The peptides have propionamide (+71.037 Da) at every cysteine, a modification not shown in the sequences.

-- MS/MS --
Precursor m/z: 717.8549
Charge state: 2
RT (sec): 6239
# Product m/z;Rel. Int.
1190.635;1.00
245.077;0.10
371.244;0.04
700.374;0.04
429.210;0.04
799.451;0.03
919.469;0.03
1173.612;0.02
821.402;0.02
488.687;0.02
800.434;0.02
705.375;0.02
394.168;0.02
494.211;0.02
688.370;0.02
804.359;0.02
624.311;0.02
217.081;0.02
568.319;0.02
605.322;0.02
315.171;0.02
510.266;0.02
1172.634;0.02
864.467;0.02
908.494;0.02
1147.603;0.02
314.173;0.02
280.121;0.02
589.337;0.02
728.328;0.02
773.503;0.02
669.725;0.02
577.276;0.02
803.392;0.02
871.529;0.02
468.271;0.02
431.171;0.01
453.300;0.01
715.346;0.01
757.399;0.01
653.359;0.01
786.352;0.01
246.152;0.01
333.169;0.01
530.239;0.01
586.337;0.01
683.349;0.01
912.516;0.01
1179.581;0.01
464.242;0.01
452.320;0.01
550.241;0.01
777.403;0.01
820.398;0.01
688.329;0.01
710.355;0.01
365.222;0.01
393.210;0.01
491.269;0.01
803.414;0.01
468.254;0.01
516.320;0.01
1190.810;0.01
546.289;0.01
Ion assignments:
371.244: y3 +VPR
586.337: y5 +TN
700.374: y6 +N
799.451: y7 +V
912.516: y8 +I
1190.635: y10 +MF
468.254: y4-NH3
568.319: y5-H2O
683.349: y6-NH3
1172.634: y10-H2O
1173.612: y10-NH3
429.210: int(VNTN)
491.269: int(MFIV)
Leading candidate: M[+15.9949]PMFIVNTNVPR (prob. 85%) / another sequence or form (prob. 15%)
Molecular formula: C63H103N17O17S2; Calculated mass: 1433.7159 Da; Intensity explained: 59%; Bond coverage: 6 of 11; Organism: Homo sapiens; Precursor neutral mass: 1433.695 Da; Residues whose order the peaks leave open: M1-P2, M3-F4, T8-N9, V10-R12

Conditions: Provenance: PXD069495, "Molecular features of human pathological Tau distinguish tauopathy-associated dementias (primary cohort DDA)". The origin of the sample is Homo sapiens. Conditions of this sample: material: cerebral cortex; clinical group: Alzheimer disease; extract: sarkosyl-insoluble fraction. The digest was prepared with trypsin. Note that the instrument was timsTOF Pro.